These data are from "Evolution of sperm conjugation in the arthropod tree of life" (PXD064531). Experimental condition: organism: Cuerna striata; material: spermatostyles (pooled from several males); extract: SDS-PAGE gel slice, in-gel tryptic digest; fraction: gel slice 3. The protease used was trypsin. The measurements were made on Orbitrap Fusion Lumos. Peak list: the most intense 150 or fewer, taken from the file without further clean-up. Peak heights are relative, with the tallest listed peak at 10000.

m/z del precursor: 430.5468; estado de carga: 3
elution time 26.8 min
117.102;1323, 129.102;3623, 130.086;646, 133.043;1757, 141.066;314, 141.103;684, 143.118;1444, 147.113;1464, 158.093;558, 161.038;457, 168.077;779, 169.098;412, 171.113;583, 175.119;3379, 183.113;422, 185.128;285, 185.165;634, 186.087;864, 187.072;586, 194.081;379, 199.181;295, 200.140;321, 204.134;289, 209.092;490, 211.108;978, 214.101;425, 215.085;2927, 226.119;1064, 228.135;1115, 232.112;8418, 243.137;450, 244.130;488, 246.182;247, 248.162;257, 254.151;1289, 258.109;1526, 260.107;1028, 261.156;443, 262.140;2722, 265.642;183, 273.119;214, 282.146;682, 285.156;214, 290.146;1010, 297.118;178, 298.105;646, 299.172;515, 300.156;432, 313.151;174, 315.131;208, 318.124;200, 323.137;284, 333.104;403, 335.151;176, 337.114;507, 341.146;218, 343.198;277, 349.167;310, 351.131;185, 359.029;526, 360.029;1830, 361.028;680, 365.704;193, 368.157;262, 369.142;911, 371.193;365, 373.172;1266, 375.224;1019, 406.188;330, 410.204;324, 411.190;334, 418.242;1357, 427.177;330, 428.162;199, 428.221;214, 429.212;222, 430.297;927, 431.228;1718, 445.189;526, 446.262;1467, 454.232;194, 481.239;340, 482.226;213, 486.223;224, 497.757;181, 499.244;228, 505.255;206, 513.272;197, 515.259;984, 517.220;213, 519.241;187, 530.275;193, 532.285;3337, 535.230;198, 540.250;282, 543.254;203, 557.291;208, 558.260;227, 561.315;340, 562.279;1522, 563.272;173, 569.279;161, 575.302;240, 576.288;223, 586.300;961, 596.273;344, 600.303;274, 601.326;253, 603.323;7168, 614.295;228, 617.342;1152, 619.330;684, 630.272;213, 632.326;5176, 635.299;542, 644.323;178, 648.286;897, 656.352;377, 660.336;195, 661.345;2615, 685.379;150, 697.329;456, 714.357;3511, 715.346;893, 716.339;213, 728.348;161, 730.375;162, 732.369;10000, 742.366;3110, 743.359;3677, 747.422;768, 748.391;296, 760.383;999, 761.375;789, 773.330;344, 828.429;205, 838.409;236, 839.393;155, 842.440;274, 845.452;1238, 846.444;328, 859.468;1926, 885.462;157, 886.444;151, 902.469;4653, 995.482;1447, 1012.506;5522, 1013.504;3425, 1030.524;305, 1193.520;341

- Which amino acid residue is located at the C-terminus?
  The residue is arginine (R).

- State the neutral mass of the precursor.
  The calculation (m/z − 1.00728) × 3 returns 1288.619 Da.

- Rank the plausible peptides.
  C(+57.02)VQGIEANKDR (0.99)

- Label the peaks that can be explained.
  a1	133.04
internal GI-CO	143.12
y1-NH3	158.09
internal GI	171.11
y1	175.12
internal QG	186.09
internal VQ-CO	200.14
internal VQ	228.14
a2	232.11
internal IE	243.14
internal KD	244.13
b2	260.11
y2-NH3	273.12
internal GIE-H2O	282.15
internal VQG	285.16
y2	290.15
internal EAN-H2O	297.12
internal QGI	299.17
internal GIE	300.16
internal EAN	315.13
internal GIEA	371.19
y3	418.24
b4-H2O	427.18
b4-NH3	428.16
internal ANKD	429.21
b4	445.19
y4-NH3	515.26
y4	532.29
b10^2+	558.26
y5-NH3	586.30
y5	603.32
y6-H2O	714.36
y6-NH3	715.35
y6	732.37
y7-NH3	828.43
y7	845.45
y8	902.47
y9-H2O	1012.51
y9-H2O isotope	1013.50
y9	1030.52